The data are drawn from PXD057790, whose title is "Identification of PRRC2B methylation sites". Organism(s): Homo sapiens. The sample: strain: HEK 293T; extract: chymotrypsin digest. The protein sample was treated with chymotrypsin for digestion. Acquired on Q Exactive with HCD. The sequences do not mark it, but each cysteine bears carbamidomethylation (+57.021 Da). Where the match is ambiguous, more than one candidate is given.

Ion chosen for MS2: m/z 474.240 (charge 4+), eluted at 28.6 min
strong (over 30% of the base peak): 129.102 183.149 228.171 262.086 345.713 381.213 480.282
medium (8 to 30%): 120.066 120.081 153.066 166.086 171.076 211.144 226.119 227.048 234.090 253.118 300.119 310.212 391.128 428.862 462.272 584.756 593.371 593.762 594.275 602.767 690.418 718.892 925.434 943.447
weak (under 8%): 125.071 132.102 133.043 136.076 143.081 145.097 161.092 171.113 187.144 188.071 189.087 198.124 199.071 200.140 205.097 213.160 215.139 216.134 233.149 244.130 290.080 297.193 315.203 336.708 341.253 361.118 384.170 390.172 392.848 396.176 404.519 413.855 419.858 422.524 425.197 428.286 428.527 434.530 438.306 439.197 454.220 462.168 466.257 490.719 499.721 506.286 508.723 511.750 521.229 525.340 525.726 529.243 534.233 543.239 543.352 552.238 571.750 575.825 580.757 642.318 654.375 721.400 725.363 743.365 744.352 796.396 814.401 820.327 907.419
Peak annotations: y1 (166.086); y2 (253.118); y3 (381.213); y4 (480.282); y5 (593.371); y6 (690.418); y6^2+ (345.713); b2 (262.086); b3 (391.128); b4 (462.168); b9^2+ (508.723); b11^2+ (602.767); b12^3+ (434.530); y4-18 (462.272); y6-18^2+ (336.708); b9-18^2+ (499.721); b11-18^2+ (593.762); a2 (234.090); VKS-18 internal (297.193); PIV internal (310.212); VKS internal (315.203); IVK internal (341.253); CEA internal (361.118); IVKS internal (428.286); PIVK internal (438.306); EATH internal (439.197); PIVKS internal (525.340); imm. F (120.081); imm. C(cam) (133.043)
Possible peptides:
  TCEATHKTSTSPIVKSF	very strong
Modifications: only the fixed ones | Molecular formula: C81H132N22O28S | Calculated mass: 1892.9302 Da | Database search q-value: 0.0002 | Neutral mass: 1892.931 Da